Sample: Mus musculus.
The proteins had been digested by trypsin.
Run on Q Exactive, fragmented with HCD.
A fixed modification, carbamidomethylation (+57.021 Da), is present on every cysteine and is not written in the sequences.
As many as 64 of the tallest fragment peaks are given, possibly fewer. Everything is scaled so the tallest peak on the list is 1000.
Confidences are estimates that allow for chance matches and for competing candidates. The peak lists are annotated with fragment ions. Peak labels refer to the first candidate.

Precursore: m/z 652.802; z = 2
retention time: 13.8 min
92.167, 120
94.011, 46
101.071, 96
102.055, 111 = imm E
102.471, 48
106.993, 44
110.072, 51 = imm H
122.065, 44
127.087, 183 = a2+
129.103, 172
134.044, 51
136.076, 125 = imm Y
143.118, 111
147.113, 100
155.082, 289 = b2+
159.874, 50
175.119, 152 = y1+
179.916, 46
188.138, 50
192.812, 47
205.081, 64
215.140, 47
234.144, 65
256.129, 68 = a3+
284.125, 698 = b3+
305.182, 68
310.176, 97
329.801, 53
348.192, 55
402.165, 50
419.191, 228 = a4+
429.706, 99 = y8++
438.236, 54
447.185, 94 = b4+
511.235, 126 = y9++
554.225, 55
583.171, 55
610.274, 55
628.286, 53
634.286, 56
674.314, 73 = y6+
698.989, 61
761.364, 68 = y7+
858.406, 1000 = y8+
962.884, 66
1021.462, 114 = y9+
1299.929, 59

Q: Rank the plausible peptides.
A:
#1 GPEYPSSSTSHR	99%

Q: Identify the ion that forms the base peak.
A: The identity of the m/z 858.406 peak is y8+: the last 8 residues (PSSSTSHR), charge 1+.